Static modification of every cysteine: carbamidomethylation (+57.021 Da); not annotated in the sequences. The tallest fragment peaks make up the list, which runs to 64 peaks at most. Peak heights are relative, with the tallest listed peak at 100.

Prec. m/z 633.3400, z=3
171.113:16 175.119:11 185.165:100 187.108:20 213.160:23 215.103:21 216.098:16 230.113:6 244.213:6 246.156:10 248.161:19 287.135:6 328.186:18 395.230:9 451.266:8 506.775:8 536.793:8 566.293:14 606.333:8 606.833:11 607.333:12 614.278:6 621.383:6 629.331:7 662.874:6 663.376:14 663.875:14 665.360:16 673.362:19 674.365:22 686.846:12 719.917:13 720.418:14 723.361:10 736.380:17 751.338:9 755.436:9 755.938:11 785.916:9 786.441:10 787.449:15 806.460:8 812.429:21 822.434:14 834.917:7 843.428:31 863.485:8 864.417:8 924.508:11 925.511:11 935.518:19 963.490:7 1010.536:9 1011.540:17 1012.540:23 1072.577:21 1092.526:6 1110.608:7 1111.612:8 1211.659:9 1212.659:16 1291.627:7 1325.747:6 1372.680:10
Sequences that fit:
1. VIDVVDNAHLVEQAFTK, 99%
Modifications: none; Mass error: +1.9 ppm; Intensity explained: 39%; Protein match: TCTP domain-containing protein (EHI_021360, C4M051); Protein positions: 67-83; Residues the ladder does not order: V1-I2, N7-A8, E12-A14, T16-K17
Labelled peaks: 185.165 [a2], 213.160 [b2], 248.161 [y2], 328.186 [b3], 395.230 [y3], 536.793 [y9++], 629.331 [y11++], 686.846 [y12++], 723.361 [y6], 736.380 [y13++], 785.916 [y14++], 822.434 [y7], 834.917 [y15-NH3++], 843.428 [y15++], 935.518 [y8], 963.490 [b9], 1072.577 [y9], 1372.680 [y12]

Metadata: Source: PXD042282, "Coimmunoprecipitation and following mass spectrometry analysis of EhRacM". The sample under study is from Entamoeba histolytica HM-1:IMSS. Experimental condition: strain: HM-1:IMSS; material: trophozoites; genotype: empty vector (pEhEx-HA mock); treatment: DSP crosslinking; medium: BIS medium; extract: anti-HA co-immunoprecipitation eluate. The protein sample was treated with trypsin for digestion. Instrument used: Orbitrap Fusion Lumos.